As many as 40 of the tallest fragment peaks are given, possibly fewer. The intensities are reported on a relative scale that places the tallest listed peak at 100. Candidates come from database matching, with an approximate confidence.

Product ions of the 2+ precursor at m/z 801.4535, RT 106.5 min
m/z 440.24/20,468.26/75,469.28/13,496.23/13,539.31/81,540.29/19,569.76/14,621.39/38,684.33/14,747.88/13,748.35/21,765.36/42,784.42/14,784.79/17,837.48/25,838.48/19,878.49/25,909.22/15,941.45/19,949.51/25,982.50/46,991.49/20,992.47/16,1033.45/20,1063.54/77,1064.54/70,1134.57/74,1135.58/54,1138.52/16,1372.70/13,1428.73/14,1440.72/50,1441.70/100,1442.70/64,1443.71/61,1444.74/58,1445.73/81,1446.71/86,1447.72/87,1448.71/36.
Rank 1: [TMTpro]-YAPELLFFAAR [0.99]
PTMs: a TMTpro tag on the N-terminus; Formula: C72[13C]7H117N15[15N]2O18; Precursor error: -0.8 ppm; Explained intensity: 37%; Cleavages seen: 6 of 10; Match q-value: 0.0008; Precursor neutral mass: 1600.892 Da; Cleavage: one end was not made by the enzyme; Residues the ladder does not order: P3-E4, F8-R11
Peaks accounted for: y7 = 837.48; y9 = 1063.54; y10 = 1134.57; b1 = 468.26; b2 = 539.31; b4 = 765.36; b5 = 878.49; b6 = 991.49; b7 = 1138.52; y8-NH3 = 949.51; b4-NH3 = 748.35; a1 = 440.24; b1 isotope = 469.28; b2 isotope = 540.29; y10 isotope = 1135.58

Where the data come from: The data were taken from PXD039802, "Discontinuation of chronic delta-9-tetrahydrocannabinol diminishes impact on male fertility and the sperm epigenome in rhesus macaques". Organism: Macaca mulatta. Seminal fluid proteins digested on S-Trap micro with trypsin, labelled with TMTpro 18-plex in two plexes with pooled references; 2D reversed-phase fractionation (20 fractions), 140-min LC, Orbitrap Fusion SPS-MS3. Experimental condition: run type: fraction series; material: seminal fluid; mixed conditions: pre-THC, moderate THC, heavy THC and post-discontinuation samples plus pooled reference. The enzyme used for digestion was trypsin. Instrument = Orbitrap Fusion. Low-resolution MS/MS; allow 0.5 m/z on fragment masses.